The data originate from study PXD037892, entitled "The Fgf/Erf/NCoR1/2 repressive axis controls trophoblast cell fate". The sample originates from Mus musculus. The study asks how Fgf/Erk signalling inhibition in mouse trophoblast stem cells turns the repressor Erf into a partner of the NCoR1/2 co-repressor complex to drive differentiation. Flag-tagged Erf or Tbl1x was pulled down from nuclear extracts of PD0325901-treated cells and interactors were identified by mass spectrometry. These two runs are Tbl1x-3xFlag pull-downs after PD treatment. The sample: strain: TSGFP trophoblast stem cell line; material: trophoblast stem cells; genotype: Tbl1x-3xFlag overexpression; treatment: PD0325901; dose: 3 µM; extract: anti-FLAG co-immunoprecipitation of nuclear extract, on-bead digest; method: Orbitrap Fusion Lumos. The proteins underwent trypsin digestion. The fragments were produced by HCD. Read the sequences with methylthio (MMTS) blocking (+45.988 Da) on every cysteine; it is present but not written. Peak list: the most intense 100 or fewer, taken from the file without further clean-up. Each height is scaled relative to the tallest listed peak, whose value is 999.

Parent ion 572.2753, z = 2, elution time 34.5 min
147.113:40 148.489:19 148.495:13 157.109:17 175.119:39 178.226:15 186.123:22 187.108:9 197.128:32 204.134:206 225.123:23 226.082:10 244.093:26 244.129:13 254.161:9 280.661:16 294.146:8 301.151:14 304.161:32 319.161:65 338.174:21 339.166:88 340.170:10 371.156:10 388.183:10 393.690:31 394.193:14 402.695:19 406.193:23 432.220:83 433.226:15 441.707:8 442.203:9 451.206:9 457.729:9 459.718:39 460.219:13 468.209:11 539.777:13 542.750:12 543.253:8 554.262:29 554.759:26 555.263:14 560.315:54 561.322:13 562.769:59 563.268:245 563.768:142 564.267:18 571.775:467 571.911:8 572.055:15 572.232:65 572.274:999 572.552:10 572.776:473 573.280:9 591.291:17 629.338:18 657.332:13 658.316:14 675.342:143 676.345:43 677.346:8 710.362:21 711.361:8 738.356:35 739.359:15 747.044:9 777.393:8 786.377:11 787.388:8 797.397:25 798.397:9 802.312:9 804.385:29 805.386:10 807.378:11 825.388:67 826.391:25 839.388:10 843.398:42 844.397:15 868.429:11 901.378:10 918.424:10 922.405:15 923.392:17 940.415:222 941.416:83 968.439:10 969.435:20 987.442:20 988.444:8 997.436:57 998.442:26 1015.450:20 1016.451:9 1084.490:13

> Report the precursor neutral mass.
1142.536 Da [(m/z − 1.00728) × 2].

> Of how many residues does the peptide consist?
The peptide is 10 residues long.

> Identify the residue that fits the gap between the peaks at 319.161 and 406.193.
That is a gap of 87.032, so it matches serine (S) (residue mass 87.032).

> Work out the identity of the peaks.
* 147.113 = y1 +K
* 204.134 = y2 +G
* 319.161 = y3 +N(+0.98)
* 406.193 = y4 +S
* 987.442 = y9
* 254.161 = b2 +RP
* 591.291 = b5 +YSS
* 738.356 = b6 +F
* 825.388 = b7 +S
* 940.415 = b8 +N(+0.98)
* 997.436 = b9 +G
* 186.123 = y2-H2O
* 187.108 = y2-NH3
* 301.151 = y3-H2O
* 388.183 = y4-H2O
* 969.435 = y9-H2O
* 807.378 = b7-H2O
* 922.405 = b8-H2O
* 923.392 = b8-NH3
* 710.362 = a6
* 797.397 = a7
* 563.268 = prec-H2O++
* 572.274 = prec++
* 563.768 = prec-H2O++ M+1
* 564.267 = prec-H2O++ M+2
* 572.776 = prec++ M+1
* 573.280 = prec++ M+2
* 711.361 = a6 M+1
* 739.359 = b6 M+1
* 798.397 = a7 M+1
* 826.391 = b7 M+1
* 941.416 = b8 M+1
* 988.444 = y9 M+1
* 998.442 = b9 M+1

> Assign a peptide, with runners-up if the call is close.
{"RPYSSFSN(+0.98)GK": "very strong"}